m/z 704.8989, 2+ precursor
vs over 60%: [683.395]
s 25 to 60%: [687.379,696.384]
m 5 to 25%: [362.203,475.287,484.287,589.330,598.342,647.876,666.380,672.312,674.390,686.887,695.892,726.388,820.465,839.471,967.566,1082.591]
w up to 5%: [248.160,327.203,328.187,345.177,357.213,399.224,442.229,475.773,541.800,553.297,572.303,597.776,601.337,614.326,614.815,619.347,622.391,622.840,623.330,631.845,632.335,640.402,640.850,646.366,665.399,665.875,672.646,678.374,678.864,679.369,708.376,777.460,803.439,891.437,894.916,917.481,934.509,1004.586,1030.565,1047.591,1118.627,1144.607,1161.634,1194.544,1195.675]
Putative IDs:
#1 [Carbamyl]-AVLDKLHNLNTK (90%)
Modifications: carbamylation on the N-terminus
Precursor error: -0.1 ppm
Share of listed intensity explained: 54%
Observed mass: 1407.783 Da
Residues the ladder does not order: none
Peaks accounted for: y2 at 248.160; b3 at 327.203; int. VLD at 328.187; y3-17 at 345.177; int. LDK at 357.213; y3 at 362.203; b4 at 442.229; y4 at 475.287; y8-17(2+) at 475.773; y8(2+) at 484.287; y9(2+) at 541.800; b5-17 at 553.297; y5-17 at 572.303; y5 at 589.330; y10(2+) at 598.342; b11-18(2+) at 622.840; b11-17(2+) at 623.330; b11(2+) at 631.845; y11(2+) at 647.876; b6-18 at 665.399; b6-17 at 666.380; prec-18(2+) at 695.892; prec-17(2+) at 696.384; y6-18 at 708.376; y6 at 726.388; b7-17 at 803.439; b7 at 820.465; y7 at 839.471; b8-17 at 917.481; b8 at 934.509; y8 at 967.566; b9-17 at 1030.565; b9 at 1047.591; y9 at 1082.591; b10-17 at 1144.607; b10 at 1161.634; y10 at 1195.675

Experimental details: This one is from Mus musculus. Recorded for this sample: genotype: humanized sickle cell disease (Townes); material: urinary exosomes. Enzymatic digestion was performed using trypsin. MS2 spectra: CID, acquired on LTQ Orbitrap.